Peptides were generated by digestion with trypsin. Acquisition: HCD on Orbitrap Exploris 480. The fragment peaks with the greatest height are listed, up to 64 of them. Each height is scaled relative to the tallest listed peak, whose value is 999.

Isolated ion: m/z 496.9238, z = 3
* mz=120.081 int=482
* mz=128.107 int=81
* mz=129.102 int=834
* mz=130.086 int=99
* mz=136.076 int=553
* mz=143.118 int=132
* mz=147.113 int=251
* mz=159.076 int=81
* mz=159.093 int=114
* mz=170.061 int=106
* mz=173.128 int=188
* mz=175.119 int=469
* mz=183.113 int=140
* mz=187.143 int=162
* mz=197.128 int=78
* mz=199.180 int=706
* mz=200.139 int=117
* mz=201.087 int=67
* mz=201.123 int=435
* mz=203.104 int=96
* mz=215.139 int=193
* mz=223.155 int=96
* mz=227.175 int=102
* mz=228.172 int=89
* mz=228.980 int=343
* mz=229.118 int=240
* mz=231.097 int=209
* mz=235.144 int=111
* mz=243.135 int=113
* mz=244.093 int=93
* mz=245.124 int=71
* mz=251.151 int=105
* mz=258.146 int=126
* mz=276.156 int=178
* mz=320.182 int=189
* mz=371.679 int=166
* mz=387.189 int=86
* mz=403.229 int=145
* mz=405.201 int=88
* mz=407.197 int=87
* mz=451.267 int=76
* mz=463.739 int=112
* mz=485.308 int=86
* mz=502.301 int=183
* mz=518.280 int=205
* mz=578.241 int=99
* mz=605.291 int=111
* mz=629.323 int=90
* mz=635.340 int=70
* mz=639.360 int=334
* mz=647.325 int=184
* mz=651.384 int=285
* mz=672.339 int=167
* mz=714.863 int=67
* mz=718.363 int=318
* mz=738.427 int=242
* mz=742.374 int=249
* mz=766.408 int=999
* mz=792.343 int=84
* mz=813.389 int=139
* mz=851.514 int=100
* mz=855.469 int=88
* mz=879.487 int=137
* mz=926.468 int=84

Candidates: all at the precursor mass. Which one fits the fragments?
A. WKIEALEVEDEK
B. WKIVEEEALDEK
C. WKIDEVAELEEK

C.

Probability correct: 99%
Identified fragments:
* 129.102 = y1-H2O
* 718.363 = y6
* 147.113 = y1
* 518.280 = y4
* 647.325 = y5
* 276.156 = y2
* 672.339 = b5
* 258.146 = y2-H2O
* 159.093 = immonium W
* 130.086 = y1-NH3
* 203.104 = y3++
* 629.323 = y5-H2O
* 405.201 = y3
* 387.189 = y3-H2O